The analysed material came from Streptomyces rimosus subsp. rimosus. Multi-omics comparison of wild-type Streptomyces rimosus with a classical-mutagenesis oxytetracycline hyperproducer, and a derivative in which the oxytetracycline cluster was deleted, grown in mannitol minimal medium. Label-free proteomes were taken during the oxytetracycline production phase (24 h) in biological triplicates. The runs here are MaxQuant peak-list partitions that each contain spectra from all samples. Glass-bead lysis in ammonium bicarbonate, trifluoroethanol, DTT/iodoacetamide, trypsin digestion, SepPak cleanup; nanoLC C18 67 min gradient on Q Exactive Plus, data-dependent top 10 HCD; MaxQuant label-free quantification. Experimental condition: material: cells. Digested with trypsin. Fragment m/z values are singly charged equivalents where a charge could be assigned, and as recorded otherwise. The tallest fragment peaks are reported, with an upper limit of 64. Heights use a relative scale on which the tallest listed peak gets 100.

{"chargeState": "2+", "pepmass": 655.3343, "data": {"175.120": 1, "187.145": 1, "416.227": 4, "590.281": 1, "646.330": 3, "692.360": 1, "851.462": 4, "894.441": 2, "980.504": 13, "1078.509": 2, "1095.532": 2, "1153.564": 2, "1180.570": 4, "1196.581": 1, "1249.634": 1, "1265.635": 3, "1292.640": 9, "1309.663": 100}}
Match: LTDEAAHRPSGR (confidence 99%)
Share of listed intensity explained: 87%
Taxon: Streptomyces rimosus
Measured neutral mass: 1308.654 Da
Stretches of unproven order: A5-R8, P9-G11
Annotated peaks: 175.120 [y1+], 187.145 [a2+], 416.227 [y4+], 590.281 [y11-NH3++], 646.330 [prec-H2O++], 692.360 [y6-NH3+], 851.462 [y8+], 894.441 [b8+], 980.504 [y9+], 1095.532 [y10+], 1196.581 [y11+], 1309.663 [prec+]